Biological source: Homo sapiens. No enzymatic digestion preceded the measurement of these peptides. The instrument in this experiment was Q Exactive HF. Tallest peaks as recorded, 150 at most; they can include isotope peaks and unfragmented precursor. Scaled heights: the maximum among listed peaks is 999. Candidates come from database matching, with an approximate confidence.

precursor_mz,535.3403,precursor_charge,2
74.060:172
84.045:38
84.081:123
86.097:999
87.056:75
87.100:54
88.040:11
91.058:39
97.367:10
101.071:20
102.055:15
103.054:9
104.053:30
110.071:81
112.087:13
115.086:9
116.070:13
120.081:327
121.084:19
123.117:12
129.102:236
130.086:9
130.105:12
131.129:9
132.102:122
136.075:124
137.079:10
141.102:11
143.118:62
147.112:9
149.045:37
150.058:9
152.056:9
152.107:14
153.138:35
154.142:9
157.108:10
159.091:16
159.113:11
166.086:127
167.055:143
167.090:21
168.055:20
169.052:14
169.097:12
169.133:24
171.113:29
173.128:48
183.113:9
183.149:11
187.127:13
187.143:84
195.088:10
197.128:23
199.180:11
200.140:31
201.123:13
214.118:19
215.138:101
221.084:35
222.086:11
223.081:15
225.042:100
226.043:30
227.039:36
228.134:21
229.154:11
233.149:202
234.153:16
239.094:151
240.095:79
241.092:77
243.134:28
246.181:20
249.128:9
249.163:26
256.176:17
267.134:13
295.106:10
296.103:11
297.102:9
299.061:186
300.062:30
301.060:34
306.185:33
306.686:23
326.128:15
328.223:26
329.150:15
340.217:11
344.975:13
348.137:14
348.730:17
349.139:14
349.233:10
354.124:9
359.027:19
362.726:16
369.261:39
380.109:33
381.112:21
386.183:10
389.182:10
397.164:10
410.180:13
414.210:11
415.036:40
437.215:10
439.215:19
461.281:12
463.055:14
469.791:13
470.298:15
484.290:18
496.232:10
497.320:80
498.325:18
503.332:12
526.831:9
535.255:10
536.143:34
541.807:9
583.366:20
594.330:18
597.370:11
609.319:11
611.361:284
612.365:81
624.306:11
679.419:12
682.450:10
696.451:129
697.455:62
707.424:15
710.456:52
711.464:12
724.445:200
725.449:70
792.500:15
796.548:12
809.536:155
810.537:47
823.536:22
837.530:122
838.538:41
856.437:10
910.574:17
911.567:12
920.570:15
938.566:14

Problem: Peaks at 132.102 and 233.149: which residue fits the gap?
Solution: A difference of 101.047 is observed; it matches threonine (T), residue mass 101.048.

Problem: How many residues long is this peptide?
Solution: Its length is 9 residues.

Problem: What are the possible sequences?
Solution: RVLQNLLTI - 99%

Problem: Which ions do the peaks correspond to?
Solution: 86.10 imm. L/I; 611.36 b5; 233.15 y2; 724.45 b6; 74.06 imm. T; 809.54 a7; 696.45 a6; 837.53 b7; 132.10 y1; 215.14 y2-H2O; 612.37 b5 isotope; 497.32 b4; 87.06 imm. N; 725.45 b6 isotope; 697.46 a6 isotope; 87.10 imm. L/I isotope; 810.54 a7 isotope; 838.54 b7 isotope; 369.26 b3; 84.05 imm. Q-NH3; 306.19 b5++; 328.22 y3-H2O; 249.16 b4++; 306.69 b5++ isotope; 101.07 imm. Q; 583.37 a5; 594.33 b5-NH3; 498.33 b4 isotope; 256.18 b2; 362.73 b6++; 234.15 y2 isotope; 920.57 b8-H2O; 707.42 b6-NH3; 470.30 b8++ isotope; 112.09 imm. R-NH3; 469.79 b8++; 461.28 b8-NH3++; 526.83 precursor-NH3++

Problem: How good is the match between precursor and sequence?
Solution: The deviation from the calculated m/z of 535.3400 is +0.5 ppm.

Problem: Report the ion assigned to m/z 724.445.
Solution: That's b6 at m/z 724.445, in other words the first 6 residues (RVLQNL), charge 1+.

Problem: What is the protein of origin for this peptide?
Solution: G1/S-specific cyclin-D2 (CCND2, P30279), residues 25 to 33.